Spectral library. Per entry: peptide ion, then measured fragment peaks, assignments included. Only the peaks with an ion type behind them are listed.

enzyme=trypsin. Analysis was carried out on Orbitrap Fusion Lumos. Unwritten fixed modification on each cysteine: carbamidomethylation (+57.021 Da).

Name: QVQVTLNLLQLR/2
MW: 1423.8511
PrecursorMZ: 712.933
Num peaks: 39
158.092 2 y1-NH3
175.119 16 y1
183.113 23 int(VT-H2O)
200.139 34 a2
201.123 6 int(VT)
210.124 14 b2-H2O
211.108 11 b2-NH3
228.134 21 b2
242.150 3 int(LQ)
271.176 3 y2-NH3
288.203 6 y2
311.172 6 int(QVT-H2O)
329.183 5 int(QVT)
338.183 14 b3-H2O
339.167 35 b3-NH3
341.219 4 int(LNL)
356.193 11 b3
399.234 3 y3-NH3
416.261 9 y3
437.250 4 b4-H2O
438.236 3 b4-NH3
442.265 3 int(QVTL)
529.347 12 y4
538.298 3 b5-H2O
539.284 4 b5-NH3
642.431 12 y5
739.447 5 y6-NH3
756.473 38 y6
765.421 2 b7-H2O
869.559 39 y7
879.500 3 b8-NH3
953.578 4 y8-NH3
970.606 100 y8
1052.645 3 y9-NH3
1069.674 65 y9
1179.716 10 y10-H2O
1180.707 15 y10-NH3
1197.734 88 y10
1296.811 3 y11
Probability correct: 99%

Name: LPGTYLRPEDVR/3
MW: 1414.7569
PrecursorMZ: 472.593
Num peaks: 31
127.087 2 int(PG-CO)
136.076 2 Imm-Y
155.081 4 int(PG)
158.093 2 y1-NH3
175.119 10 y1
183.150 4 a2
211.144 2 b2
256.130 2 int(PGT)
257.161 3 y2-NH3
274.188 89 y2
304.130 2 int(GTY-H2O)
322.141 1 int(GTY)
342.131 1 int(PED)
419.194 1 int(PGTY)
498.232 1 int(RPED)
598.284 1 y5-NH3
615.311 11 y5
642.838 1 y11-H2O++
643.337 3 y11-NH3++
688.378 5 int(PGTYLR)
754.386 3 y6-NH3
867.470 4 y7-NH3
884.497 3 y7
1047.560 8 y8
1130.592 1 y9-H2O
1148.607 18 y9
1187.618 15 y10-H2O
1188.603 2 y10-NH3
1205.629 100 y10
1284.672 13 y11-H2O
1302.681 78 y11
Probability correct: 99%

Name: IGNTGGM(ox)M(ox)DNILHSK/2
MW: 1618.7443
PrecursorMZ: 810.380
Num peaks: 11
147.112 28 y1
171.113 16 b2
234.144 34 y2
285.155 13 b3
353.193 33 y3-H2O
371.203 100 y3
484.283 47 y4
778.379 22 prec-CH4SO++
826.442 21 y7
1113.540 27 y10-CH4SO
1170.557 21 y11-CH4SO
Probability correct: 99%

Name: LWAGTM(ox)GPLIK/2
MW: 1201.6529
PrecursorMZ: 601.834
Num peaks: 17
129.102 13 y1-H2O
130.086 8 y1-NH3
147.113 18 y1
159.091 24 Imm-W
260.196 7 y2
272.175 55 a2
300.170 37 b2
470.333 11 y4
527.354 21 y5
610.393 6 y6-CH4SO
711.441 4 y7-CH4SO
768.458 31 y8-CH4SO
775.436 5 y7
832.451 37 y8
839.499 100 y9-CH4SO
903.493 92 y9
1089.577 6 y10
Probability correct: 99%

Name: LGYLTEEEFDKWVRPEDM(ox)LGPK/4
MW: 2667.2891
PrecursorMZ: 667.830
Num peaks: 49
171.113 8 b2
187.144 4 int(LT-CO)
193.097 14 int(GY-CO)
197.128 4 int(LT-H2O)
203.102 10 int(TE-CO)
213.087 2 int(TE-H2O)
215.139 5 int(LT)
221.092 11 int(GY)
226.155 3 y2-H2O
231.097 11 int(TE)
241.081 3 int(EE-H2O)
244.165 10 y2
249.124 3 int(EF-CO)
249.159 14 int(YL-CO)
259.093 4 int(EE)
277.118 3 int(EF)
277.155 4 int(YL)
301.187 11 y3
334.176 14 b3
342.130 3 int(PED)
360.139 4 int(TEE)
414.270 3 y4
489.185 3 int(TEEE)
497.307 8 y5-CH4SO
561.304 6 y5
838.426 7 y8-CH4SO
902.425 6 y8
923.451 3 b15-H2O++
931.954 11 y15++
1052.489 6 y17-NH3++
1157.596 3 y10
1343.675 11 y11
1407.767 22 y12-CH4SO
1471.770 24 y12
1522.787 11 y13-CH4SO
1586.788 15 y13
1669.864 23 y14-CH4SO
1733.862 22 y14
1798.905 32 y15-CH4SO
1973.922 12 y16-H2O
1991.941 55 y16
2102.979 19 y17-H2O
2120.985 52 y17
2158.036 96 y18-CH4SO
2204.014 8 y18-H2O
2222.032 100 y18
2271.117 21 y19-CH4SO
2335.119 30 y19
2555.193 11 y21
Probability correct: 99%